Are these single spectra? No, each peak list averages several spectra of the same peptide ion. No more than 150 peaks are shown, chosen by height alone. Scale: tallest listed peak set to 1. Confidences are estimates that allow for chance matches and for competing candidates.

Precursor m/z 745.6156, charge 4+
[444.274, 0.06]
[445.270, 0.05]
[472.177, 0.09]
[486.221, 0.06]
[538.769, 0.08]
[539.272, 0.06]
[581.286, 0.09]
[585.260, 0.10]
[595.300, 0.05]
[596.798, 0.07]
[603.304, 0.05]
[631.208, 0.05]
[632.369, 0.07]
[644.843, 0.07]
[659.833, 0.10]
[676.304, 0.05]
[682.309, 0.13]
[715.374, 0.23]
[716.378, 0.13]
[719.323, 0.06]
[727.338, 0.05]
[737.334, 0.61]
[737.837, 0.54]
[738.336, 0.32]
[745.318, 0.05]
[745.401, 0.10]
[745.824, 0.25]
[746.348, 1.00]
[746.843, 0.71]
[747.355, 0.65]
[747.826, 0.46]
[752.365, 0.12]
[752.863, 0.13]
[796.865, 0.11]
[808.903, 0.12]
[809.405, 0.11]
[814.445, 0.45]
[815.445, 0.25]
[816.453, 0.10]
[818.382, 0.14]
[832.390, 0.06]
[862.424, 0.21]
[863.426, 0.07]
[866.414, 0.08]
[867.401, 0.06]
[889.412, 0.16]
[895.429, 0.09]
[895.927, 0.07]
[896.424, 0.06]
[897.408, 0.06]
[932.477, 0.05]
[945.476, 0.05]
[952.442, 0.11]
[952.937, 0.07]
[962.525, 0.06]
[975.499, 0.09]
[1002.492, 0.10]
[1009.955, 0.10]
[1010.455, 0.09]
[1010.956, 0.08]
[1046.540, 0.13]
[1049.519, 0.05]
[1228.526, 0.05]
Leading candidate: VLHHLDVFDDGDLDAAAEALDDM(ox)PIKK (confidence 99%)
Formula: C130H203N33O45S
Theoretical neutral mass: 2978.4332 Da
Peak assignments: 538.769 b9(2+), 539.272 b9(2+) M+1, 632.369 y5, 682.309 b12(2+), 715.374 b6, 716.378 b6 M+1, 752.365 y14(2+), 752.863 y14(2+) M+1, 808.903 y15(2+), 809.405 y15(2+) M+1, 814.445 b7, 815.445 b7 M+1, 816.453 b7 M+2, 862.424 y7, 863.426 y7 M+1, 866.414 y16(2+), 867.401 b16(2+), 952.442 y18(2+), 952.937 y18(2+) M+1, 975.499 y8, 1009.955 y19(2+), 1010.455 y19(2+) M+1, 1010.956 y19(2+) M+2, 1046.540 y9

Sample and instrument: The sample was obtained from Zea mays. Fragmentation was done with CID.